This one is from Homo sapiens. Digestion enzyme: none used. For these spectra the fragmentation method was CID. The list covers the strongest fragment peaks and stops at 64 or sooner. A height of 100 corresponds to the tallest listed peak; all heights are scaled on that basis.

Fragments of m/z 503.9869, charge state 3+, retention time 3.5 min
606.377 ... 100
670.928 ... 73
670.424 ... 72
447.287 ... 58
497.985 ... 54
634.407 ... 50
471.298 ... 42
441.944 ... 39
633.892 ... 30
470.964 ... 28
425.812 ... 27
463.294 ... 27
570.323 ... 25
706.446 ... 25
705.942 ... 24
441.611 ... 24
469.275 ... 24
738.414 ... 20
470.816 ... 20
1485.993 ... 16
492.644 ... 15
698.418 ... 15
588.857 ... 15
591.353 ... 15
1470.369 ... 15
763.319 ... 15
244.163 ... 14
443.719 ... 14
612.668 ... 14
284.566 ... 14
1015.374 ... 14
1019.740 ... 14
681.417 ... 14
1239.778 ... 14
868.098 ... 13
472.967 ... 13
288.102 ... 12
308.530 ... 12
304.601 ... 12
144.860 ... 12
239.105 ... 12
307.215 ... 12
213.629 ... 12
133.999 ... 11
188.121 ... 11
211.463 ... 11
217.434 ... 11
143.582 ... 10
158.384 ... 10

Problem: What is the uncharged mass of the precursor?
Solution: 1508.939 Da. Working: subtract the proton mass 1.00728 from the m/z, then multiply by 3.

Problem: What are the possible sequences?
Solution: VAKSAKKVKTPQPK
Posterior probability: 99%
Alternative assignments: none in contention

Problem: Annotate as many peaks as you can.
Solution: 244.163 y2; 447.287 y12 3+; 463.294 y8 2+; 469.275 y4; 470.816 b9 2+; 470.964 y13 3+; 471.298 y13 3+ isotope; 497.985 prec-H2O 3+; 570.323 y5; 606.377 y11 2+; 633.892 b12 2+; 670.424 y12 2+; 670.928 y12 2+ isotope; 698.418 y6; 705.942 y13 2+; 706.446 y13 2+ isotope